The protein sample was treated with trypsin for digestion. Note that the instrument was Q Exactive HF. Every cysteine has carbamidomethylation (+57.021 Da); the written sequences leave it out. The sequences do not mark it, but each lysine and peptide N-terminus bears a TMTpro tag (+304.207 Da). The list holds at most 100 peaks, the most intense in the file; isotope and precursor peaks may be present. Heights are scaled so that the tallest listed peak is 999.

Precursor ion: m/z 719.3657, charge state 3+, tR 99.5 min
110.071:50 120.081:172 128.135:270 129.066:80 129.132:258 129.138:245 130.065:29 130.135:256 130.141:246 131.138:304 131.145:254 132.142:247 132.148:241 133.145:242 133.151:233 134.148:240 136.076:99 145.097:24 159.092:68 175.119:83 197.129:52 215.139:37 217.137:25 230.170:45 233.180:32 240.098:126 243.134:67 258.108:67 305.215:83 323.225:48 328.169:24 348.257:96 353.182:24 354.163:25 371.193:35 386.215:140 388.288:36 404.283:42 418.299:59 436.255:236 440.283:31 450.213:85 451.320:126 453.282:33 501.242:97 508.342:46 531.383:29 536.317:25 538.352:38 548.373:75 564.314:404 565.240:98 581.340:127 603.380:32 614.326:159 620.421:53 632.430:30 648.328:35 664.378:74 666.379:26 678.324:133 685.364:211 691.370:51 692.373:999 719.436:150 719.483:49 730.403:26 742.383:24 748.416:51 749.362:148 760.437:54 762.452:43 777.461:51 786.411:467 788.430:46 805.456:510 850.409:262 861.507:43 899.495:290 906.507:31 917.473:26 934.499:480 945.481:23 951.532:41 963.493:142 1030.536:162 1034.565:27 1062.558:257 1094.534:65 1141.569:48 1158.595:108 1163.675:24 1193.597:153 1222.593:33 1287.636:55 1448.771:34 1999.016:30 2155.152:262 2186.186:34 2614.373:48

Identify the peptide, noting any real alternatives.
MQQLEQMLTALDQM[Oxidation]R
Chance of being right: 0.99
Close rivals: none

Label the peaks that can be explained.
175.119 = y1 +R; 450.213 = y3 +QM[Oxidation]; 565.240 = y4 +D; 678.324 = y5 +L; 749.362 = y6 +A; 850.409 = y7 +T; 963.493 = y8 +L; 1094.534 = y9 +M; 1222.593 = y10 +Q; 436.255 = b1 +M; 564.314 = b2 +Q; 692.373 = b3 +Q; 805.456 = b4 +L; 934.499 = b5 +E; 1062.558 = b6 +Q; 1193.597 = b7 +M; 386.215 = y3-CH4SO; 501.242 = y4-CH4SO; 614.326 = y5-CH4SO; 685.364 = y6-CH4SO; 786.411 = y7-CH4SO; 899.495 = y8-CH4SO; 945.481 = y8-H2O; 1030.536 = y9-CH4SO; 1158.595 = y10-CH4SO; 1287.636 = y11-CH4SO; 788.430 = b4-NH3; 917.473 = b5-NH3; 536.317 = a2; 664.378 = a3; 777.461 = a4; 906.507 = a5; 1034.565 = a6; 197.129 = internal LT-H2O; 215.139 = internal LT; 240.098 = internal EQ-H2O; 243.134 = internal LE; 258.108 = internal EQ; 353.182 = internal QLE-H2O; 371.193 = internal QLE; 305.215 = cleaved tag; 128.135 = tag reporter; 129.132 = tag reporter; 129.138 = tag reporter; 130.135 = tag reporter; 130.141 = tag reporter; 131.138 = tag reporter; 131.145 = tag reporter; 132.142 = tag reporter; 132.148 = tag reporter; 133.145 = tag reporter; 133.151 = tag reporter; 134.148 = tag reporter

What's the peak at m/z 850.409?
That's y7 at m/z 850.409, in other words the last 7 residues (TALDQMR), charge 1+.